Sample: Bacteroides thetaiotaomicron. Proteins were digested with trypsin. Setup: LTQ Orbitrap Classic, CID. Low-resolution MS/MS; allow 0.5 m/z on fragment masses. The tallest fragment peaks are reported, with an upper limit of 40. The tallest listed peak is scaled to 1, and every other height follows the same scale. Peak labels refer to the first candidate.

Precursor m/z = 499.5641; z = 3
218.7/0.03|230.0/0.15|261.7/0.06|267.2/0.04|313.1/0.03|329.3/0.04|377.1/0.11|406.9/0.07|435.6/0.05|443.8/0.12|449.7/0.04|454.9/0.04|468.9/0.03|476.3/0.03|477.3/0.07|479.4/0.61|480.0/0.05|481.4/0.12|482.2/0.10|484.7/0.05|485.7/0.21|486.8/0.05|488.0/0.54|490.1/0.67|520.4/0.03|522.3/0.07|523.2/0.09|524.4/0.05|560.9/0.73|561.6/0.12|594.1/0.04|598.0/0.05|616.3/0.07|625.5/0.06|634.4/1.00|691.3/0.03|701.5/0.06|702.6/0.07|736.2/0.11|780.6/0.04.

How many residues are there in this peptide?
It contains 12 residues.

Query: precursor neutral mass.
Using (m/z − 1.00728) × 3, the mass is 1495.670 Da.

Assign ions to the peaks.
- y7^2, 443.8
- y8^2 +A, 479.4
- y9^2 +Y, 560.9
- y10^2 +F, 634.4
- y11^2 +N, 691.3
- b2 +DN, 230.0
- b3 +F, 377.1
- b4-18, 522.3
- b4-17, 523.2
- b8-18^2 or b8-17^2, 485.7

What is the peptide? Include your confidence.
DNFYATQFHPEK
Confidence: 99%

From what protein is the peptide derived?
Imidazole glycerol phosphate synthase subunit HisH (hisH, Q8A7Z4), residues 170 to 181.

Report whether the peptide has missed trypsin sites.
Count: 0.

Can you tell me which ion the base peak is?
The signal at m/z 634.4 corresponds to y10^2, namely the last 10 residues (FYATQFHPEK), charge 2+.

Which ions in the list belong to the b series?
b2 and b3.